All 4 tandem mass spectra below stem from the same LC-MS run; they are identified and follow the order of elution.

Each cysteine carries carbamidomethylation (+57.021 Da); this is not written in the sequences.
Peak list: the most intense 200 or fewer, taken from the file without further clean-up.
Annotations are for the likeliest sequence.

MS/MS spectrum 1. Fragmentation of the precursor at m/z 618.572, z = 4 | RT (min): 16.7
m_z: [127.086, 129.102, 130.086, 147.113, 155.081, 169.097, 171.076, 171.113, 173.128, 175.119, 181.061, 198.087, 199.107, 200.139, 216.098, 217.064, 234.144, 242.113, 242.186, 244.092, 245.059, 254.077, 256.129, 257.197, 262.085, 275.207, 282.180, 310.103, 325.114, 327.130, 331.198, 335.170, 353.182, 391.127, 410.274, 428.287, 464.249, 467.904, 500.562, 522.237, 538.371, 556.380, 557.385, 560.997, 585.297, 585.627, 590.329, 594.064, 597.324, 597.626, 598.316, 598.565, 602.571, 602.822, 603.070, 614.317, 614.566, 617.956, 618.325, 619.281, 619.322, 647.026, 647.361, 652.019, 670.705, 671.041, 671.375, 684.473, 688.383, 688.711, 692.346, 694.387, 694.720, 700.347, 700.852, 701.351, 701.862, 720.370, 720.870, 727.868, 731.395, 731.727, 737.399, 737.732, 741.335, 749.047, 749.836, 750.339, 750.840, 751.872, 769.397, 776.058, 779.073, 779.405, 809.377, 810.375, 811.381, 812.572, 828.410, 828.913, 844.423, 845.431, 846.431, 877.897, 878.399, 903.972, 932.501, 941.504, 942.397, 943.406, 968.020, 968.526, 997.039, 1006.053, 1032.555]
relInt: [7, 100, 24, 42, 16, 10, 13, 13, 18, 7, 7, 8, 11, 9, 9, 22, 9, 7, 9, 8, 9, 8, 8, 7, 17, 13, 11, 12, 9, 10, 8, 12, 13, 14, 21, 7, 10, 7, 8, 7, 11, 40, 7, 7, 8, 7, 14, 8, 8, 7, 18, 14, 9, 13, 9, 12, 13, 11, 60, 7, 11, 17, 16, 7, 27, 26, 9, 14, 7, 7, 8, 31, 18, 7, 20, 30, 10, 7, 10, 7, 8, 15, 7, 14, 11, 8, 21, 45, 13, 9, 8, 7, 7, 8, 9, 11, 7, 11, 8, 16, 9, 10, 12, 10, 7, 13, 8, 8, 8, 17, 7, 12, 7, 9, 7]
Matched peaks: 129.102 = y1-18 | 130.086 = y1-17 | 147.113 = y1 | 198.087 = b2-64 | 245.059 = b2-17 | 257.197 = y2-18 | 262.085 = b2 | 275.207 = y2 | 282.180 = int(PAL) | 327.130 = b3-64 | 391.127 = b3 | 410.274 = int(KPAL) | 556.380 = y5 | 557.385 = y5 isotope | 560.997 = y14^3+ | 602.571 = p-64^4+ | 602.822 = p-64^4+ isotope | 603.070 = p-64^4+ 2nd isotope | 614.317 = p-17^4+ | 614.566 = p-17^4+ isotope | 647.026 = y16^3+ | 647.361 = y16^3+ isotope | 670.705 = y17^3+ | 671.041 = y17^3+ isotope | 671.375 = y17^3+ 2nd isotope | 684.473 = y6 | 694.387 = y18^3+ | 694.720 = y18^3+ isotope | 737.399 = y19^3+ | 737.732 = y19^3+ isotope | 812.572 = y7 | 997.039 = y17-17^2+ | 1032.555 = y18-17^2+
Peptide candidates:
1. M(ox)NEAAEEDRQLNNQKKPALKK | almost certain
Backbone bonds with an ion: 10 of 20

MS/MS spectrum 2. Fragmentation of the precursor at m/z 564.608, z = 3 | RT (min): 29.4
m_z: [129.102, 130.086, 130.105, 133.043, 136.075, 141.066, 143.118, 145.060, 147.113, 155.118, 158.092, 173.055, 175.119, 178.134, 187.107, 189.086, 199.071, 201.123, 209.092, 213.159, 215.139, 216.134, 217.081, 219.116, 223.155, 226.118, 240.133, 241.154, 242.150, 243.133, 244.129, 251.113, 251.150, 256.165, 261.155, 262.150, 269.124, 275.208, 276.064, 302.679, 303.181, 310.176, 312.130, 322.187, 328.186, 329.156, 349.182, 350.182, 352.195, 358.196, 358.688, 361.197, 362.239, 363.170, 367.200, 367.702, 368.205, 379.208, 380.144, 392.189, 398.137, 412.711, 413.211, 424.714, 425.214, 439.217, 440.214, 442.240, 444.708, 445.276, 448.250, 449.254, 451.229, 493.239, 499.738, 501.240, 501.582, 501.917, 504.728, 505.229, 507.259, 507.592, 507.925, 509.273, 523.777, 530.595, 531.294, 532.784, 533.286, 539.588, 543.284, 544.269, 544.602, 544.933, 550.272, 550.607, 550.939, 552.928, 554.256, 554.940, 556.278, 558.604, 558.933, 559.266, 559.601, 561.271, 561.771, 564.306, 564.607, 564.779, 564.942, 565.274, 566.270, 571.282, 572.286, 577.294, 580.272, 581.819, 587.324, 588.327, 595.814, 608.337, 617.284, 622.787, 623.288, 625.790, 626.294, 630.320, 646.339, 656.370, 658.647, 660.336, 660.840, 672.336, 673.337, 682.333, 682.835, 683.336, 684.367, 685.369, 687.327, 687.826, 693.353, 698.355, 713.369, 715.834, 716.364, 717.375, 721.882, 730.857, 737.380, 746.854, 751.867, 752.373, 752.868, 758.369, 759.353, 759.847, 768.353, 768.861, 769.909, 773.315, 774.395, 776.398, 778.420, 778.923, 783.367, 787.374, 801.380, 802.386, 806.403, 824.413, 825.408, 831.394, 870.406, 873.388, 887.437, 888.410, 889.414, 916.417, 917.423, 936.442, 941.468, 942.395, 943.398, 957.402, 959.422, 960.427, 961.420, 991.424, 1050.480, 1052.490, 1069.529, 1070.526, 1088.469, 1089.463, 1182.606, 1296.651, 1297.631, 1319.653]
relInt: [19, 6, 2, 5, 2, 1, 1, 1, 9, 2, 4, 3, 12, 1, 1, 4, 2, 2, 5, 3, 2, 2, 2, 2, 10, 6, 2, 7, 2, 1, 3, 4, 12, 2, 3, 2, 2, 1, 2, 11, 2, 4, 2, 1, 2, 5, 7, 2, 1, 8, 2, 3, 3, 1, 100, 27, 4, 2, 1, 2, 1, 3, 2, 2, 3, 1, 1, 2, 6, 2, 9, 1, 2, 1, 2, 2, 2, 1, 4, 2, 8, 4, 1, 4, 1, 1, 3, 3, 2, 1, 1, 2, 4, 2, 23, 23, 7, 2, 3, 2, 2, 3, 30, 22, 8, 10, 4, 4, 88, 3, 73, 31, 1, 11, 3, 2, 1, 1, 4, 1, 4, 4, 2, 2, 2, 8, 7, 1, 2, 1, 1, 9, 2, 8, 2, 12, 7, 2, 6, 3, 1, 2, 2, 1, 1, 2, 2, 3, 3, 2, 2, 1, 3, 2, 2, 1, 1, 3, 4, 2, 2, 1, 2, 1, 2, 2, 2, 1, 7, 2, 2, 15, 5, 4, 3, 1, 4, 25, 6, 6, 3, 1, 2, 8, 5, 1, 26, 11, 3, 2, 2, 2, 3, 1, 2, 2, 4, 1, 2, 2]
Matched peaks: 133.043 = Imm-C(cam) | 145.060 = a1 | 158.092 = y1-17 | 173.055 = b1 | 175.119 = y1 | 187.107 = int(VS) | 215.139 = int(LE-28) | 243.133 = int(LE) | 262.150 = y2 | 276.064 = int(CD) | 302.679 = y5^2+ | 303.181 = y5^2+ isotope | 312.130 = b2-17 | 329.156 = b2 | 349.182 = y3 | 350.182 = y3 isotope | 358.196 = y6-18^2+ | 358.688 = y6-17^2+ | 367.200 = y6^2+ | 367.702 = y6^2+ isotope | 368.205 = y6^2+ 2nd isotope | 424.714 = y7^2+ | 425.214 = b3-17 | 442.240 = b3 | 448.250 = y4 | 449.254 = y4 isotope | 504.728 = y8^2+ | 505.229 = y8^2+ isotope | 507.259 = y12^3+ | 507.592 = y12^3+ isotope | 507.925 = y12^3+ 2nd isotope | 543.284 = a4 | 554.256 = b4-17 | 558.604 = p-18^3+ | 558.933 = p-17^3+ | 559.266 = p-17^3+ isotope | 559.601 = p-17^3+ 2nd isotope | 561.271 = y9^2+ | 561.771 = y9^2+ isotope | 564.607 = p^3+ | 564.942 = p^3+ isotope | 565.274 = p^3+ 2nd isotope | 571.282 = b4 | 572.286 = b4 isotope | 587.324 = y5-17 | 588.327 = y5-17 isotope | 617.284 = y10-17^2+ | 622.787 = b9^2+ | 623.288 = b9^2+ isotope | 625.790 = y10^2+ | 626.294 = y10^2+ isotope | 656.370 = a5 | 682.333 = y11^2+ | 682.835 = y11^2+ isotope | 683.336 = y11^2+ 2nd isotope | 684.367 = b5 | 685.369 = b5 isotope | 715.834 = b11^2+ | 716.364 = y6-17 | 751.867 = y12-17^2+ | 752.373 = y12-17^2+ isotope | 752.868 = y12-17^2+ 2nd isotope | 759.353 = b12^2+ | 831.394 = y7-17 | 942.395 = b7-17 | 943.398 = b7-17 isotope | 959.422 = b7 | 960.427 = b7 isotope | 991.424 = y8-17 | 1088.469 = b8 | 1089.463 = b8 isotope
Peptide candidates:
1. (carb)-ERLELCDERVSSR | almost certain
Backbone bonds with an ion: 12 of 12

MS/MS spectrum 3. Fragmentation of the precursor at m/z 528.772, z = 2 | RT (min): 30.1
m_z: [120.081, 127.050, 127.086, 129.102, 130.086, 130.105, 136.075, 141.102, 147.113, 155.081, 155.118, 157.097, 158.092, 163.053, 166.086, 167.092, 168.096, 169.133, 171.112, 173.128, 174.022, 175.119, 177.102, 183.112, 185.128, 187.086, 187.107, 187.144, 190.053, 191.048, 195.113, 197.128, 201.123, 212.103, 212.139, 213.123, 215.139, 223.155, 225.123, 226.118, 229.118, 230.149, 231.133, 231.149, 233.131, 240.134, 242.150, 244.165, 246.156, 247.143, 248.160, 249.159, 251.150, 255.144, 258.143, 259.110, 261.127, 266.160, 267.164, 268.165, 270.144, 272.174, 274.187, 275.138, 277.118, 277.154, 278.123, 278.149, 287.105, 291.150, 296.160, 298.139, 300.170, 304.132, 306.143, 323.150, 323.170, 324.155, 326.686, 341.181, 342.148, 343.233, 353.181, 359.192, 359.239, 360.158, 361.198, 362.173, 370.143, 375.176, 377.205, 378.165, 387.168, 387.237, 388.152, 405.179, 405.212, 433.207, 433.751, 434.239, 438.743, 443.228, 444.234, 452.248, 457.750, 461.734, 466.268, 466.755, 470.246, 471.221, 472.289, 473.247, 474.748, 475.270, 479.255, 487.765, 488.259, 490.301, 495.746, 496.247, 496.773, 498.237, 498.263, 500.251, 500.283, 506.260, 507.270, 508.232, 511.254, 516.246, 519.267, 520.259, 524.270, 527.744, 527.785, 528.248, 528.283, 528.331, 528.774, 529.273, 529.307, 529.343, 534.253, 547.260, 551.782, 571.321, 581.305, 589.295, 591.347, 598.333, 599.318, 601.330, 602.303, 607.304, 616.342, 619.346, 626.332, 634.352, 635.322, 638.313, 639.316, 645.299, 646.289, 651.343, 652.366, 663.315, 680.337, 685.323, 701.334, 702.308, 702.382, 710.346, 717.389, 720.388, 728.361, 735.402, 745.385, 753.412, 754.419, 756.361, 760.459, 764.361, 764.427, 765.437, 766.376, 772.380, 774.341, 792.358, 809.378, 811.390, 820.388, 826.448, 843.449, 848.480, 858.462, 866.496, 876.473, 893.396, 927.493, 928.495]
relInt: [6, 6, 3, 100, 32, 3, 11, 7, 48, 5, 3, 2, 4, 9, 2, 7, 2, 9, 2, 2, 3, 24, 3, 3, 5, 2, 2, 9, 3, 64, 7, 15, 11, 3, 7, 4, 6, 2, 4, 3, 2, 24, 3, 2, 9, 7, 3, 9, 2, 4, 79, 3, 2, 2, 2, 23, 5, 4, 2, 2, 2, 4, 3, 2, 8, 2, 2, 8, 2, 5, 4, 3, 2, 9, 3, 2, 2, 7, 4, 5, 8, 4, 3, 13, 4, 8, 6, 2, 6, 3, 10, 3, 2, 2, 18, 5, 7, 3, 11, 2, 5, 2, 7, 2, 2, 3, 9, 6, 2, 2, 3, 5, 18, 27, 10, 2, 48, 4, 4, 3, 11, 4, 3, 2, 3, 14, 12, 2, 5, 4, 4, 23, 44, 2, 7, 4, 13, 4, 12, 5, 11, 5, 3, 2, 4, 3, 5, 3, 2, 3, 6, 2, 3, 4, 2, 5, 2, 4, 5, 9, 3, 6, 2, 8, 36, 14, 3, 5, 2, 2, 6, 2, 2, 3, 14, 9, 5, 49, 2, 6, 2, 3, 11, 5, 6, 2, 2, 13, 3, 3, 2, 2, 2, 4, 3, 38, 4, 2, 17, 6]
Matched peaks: 120.081 = Imm-F | 129.102 = y1-18 | 130.086 = y1-17 | 130.105 = y1-18 isotope | 147.113 = y1 | 163.053 = a1 | 187.144 = int(LT-28) | 191.048 = b1 | 197.128 = int(LT-18) | 215.139 = int(LT) | 230.149 = y2-18 | 231.133 = y2-17 | 240.134 = b2-64 | 248.160 = y2 | 277.118 = int(FE) | 278.123 = int(FE) isotope | 304.132 = b2 | 326.686 = y5^2+ | 341.181 = b3-64 | 343.233 = int(LTK) | 359.192 = y3-18 | 377.205 = y3 | 378.165 = int(FET) | 387.168 = b3-18 | 405.179 = b3 | 405.212 = int(KFE) | 433.751 = y7^2+ | 490.301 = int(LTKF) | 496.773 = p-64^2+ | 506.260 = y4-18 | 516.246 = b4-17 | 520.259 = p-17^2+ | 524.270 = y4 | 528.774 = p^2+ | 529.273 = p^2+ isotope | 616.342 = b5-64 | 634.352 = y5-18 | 652.366 = y5 | 663.315 = b5-17 | 680.337 = b5 | 735.402 = y6-18 | 745.385 = b6-64 | 753.412 = y6 | 754.419 = y6 isotope | 792.358 = b6-17 | 809.378 = b6 | 848.480 = y7-18 | 866.496 = y7
Peptide candidates:
1. (carb)-M(ox)LTKFETK | almost certain
Backbone bonds with an ion: 7 of 7

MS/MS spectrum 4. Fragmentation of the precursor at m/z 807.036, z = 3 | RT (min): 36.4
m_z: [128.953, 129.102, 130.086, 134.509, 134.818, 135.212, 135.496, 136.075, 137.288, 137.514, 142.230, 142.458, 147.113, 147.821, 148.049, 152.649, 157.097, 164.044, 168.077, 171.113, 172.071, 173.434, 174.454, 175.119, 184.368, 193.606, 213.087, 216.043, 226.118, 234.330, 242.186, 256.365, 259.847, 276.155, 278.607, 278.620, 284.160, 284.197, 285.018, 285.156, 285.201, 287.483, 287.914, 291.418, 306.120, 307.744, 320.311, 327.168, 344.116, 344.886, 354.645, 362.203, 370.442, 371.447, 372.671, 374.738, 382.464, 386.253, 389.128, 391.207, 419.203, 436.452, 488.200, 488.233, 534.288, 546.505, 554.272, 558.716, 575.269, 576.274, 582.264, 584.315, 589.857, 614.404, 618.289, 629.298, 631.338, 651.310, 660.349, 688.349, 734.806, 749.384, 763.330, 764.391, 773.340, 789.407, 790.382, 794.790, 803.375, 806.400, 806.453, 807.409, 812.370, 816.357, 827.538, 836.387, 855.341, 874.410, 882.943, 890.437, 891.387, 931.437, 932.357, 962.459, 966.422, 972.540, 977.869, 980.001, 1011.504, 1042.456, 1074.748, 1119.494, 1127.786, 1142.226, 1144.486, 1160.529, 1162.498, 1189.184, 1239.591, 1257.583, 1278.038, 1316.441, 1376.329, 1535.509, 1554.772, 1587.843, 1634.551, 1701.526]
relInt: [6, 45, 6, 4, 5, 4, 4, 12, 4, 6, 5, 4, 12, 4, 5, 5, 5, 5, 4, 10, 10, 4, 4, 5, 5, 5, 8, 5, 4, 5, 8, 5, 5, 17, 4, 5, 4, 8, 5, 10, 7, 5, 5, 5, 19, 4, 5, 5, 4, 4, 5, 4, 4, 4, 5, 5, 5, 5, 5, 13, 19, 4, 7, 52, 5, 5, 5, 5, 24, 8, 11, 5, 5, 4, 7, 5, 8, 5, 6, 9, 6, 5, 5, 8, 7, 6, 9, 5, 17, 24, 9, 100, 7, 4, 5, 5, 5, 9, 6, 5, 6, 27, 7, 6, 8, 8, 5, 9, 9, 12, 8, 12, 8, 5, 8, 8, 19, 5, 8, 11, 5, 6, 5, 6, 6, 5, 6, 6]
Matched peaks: 129.102 = a1 | 130.086 = y1-17 | 147.113 = y1 | 157.097 = b1 | 276.155 = y2 | 327.168 = int(PTQ) | 389.128 = int(SGED) | 488.233 = y4 | 575.269 = y5 | 576.274 = y5 isotope | 629.298 = y12^2+ | 688.349 = y6 | 773.340 = b14^2+ | 803.375 = y7 | 874.410 = y8 | 931.437 = y9 | 966.422 = b18^2+ | 1042.456 = y10-17 | 1144.486 = b10-18 | 1160.529 = y11 | 1162.498 = b10 | 1239.591 = y12-18 | 1257.583 = y12
Peptide candidates:
1. (carb)-LKETCVSGEDPTQGADLSPDEK | almost certain
Backbone bonds with an ion: 11 of 21

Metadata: Species: Homo sapiens. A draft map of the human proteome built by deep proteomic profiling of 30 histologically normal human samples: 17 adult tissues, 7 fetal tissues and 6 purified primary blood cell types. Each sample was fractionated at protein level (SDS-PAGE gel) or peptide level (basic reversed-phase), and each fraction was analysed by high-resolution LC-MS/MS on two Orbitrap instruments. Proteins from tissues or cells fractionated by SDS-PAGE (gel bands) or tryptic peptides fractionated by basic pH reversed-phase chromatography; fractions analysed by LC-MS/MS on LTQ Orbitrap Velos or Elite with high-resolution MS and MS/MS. Sample details: clinical group: histologically normal; time: fetal; material: testis; extract: basic reversed-phase peptide fractionation; method: basic reversed-phase fractionation, LTQ Orbitrap Elite; fraction: 07. Proteins were proteolysed with trypsin. Fragmentation | HCD.